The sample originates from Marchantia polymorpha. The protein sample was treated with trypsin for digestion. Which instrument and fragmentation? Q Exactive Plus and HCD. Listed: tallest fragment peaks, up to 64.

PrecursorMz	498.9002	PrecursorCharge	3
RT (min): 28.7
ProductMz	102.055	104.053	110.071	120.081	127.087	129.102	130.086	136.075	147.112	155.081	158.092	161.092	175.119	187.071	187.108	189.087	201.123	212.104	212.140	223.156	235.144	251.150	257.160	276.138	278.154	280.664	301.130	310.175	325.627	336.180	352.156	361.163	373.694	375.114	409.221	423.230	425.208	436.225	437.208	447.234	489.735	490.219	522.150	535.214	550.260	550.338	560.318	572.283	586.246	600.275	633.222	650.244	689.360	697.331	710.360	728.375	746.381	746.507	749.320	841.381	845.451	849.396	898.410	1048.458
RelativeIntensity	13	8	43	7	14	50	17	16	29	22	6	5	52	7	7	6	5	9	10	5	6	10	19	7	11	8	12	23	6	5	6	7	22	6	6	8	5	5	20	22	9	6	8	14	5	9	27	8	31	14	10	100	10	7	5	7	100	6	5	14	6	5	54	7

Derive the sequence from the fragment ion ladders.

The 3+ precursor ion, m/z 498.9002, has neutral mass 1493.679 Da.

y ladder, read from the C-terminal end, beginning with water plus a proton (19.018):
y1 147.112: +128.094 = K
y2 310.175: +163.063 = Y
y3 447.234: +137.059 = H
y4 560.318: +113.084 = L/I
y5 689.360: +129.042 = E
y6 746.381: +57.021 = G
y7 845.451: +99.070 = V
MH+ minus the last y ion: 649.24 = a gap of unknown composition

The b-ion series, read from the N-terminus, with a start of 1.007 (one proton):
b2 276.138: +275.131 = possibly F + Q, or K + M(+15.99) (order not shown)
b(n) 535.214: +259.076 = a gap of unknown composition
b(n) 650.244: +115.030 = D
b(n) 1048.458: +398.214 = a gap of unknown composition
Step from the last b ion to MH+ less water: 428.22 = a gap of unknown composition

From these steps alone: [gap 275.131][gap 259.076]DVGELHYK. L is written for L/I.

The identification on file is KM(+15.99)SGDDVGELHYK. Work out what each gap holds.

KM(+15.99) weighs 275.130, for the gap of 275.131.
SGD weighs 259.080, for the gap of 259.076.
The peptide's calculated mass is 1493.682 Da.

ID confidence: secure
Matched peaks: 102.055 is immonium E, 104.053 is immonium M, 110.071 is immonium H, 129.102 is y1-H2O, 130.086 is y1-NH3, 136.075 is immonium Y, 147.112 is y1, 187.071 is GE internal, 212.140 is b2-CH4SO, 223.156 is LH-CO internal, 251.150 is LH internal, 276.138 is b2, 280.664 is y4 2+, 301.130 is HY internal, 310.175 is y2, 325.627 is b6 2+, 336.180 is y5-H2O 2+, 373.694 is y6 2+, 375.114 is SGDD internal, 423.230 is y7 2+, 447.234 is y3, 535.214 is b5, 560.318 is y4, 586.246 is b6-CH4SO, 633.222 is b6-NH3, 650.244 is b6, 689.360 is y5, 728.375 is y6-H2O, 746.381 is y6, 845.451 is y7, 1048.458 is b10